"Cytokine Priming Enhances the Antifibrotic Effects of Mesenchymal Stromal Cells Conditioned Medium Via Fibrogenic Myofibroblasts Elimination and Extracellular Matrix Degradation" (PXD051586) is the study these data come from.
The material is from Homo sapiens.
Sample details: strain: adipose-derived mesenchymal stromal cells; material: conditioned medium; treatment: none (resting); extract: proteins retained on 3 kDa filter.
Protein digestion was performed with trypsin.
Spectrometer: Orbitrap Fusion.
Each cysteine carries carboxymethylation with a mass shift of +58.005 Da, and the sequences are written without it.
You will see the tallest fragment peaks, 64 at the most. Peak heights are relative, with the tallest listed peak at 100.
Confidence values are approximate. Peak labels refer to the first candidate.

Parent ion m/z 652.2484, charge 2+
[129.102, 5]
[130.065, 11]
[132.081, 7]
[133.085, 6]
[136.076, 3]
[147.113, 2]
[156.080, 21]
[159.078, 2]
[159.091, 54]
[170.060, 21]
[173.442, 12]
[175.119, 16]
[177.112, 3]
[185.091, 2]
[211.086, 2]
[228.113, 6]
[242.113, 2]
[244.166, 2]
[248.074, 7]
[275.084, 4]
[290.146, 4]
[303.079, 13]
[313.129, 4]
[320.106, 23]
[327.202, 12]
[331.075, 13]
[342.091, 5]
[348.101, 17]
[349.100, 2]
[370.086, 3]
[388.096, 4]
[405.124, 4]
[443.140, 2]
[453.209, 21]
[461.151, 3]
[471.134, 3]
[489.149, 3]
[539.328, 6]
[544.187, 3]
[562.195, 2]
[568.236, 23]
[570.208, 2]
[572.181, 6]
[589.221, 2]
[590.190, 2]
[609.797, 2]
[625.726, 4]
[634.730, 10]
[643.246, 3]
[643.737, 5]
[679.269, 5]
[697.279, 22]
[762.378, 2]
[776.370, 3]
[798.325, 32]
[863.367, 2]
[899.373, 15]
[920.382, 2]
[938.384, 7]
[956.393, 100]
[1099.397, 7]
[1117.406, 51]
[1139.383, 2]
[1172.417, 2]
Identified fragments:
y1: 175.119
y2: 290.146
y3: 453.209
y4: 568.236
y5: 697.279
y6: 798.325
y7: 899.373
y8: 956.393
y9: 1117.406
b2: 348.101
b3: 405.124
y5-H2O: 679.269
y8-H2O: 938.384
y9-H2O: 1099.397
a2: 320.106
prec-H2O^2: 643.246
prec-NH3^2: 643.737
immonium Y: 136.076
immonium W: 159.091
Call: WCGTTEDYDR
Chance of being right: 0.99
Modifications: only the fixed ones | Molecular formula: C54H74N14O22S | Theoretical neutral mass: 1302.4823 Da | Precursor mass error: -0.0 ppm | Matched intensity: 64% | Protein: 72 kDa type IV collagenase (MMP2, P08253)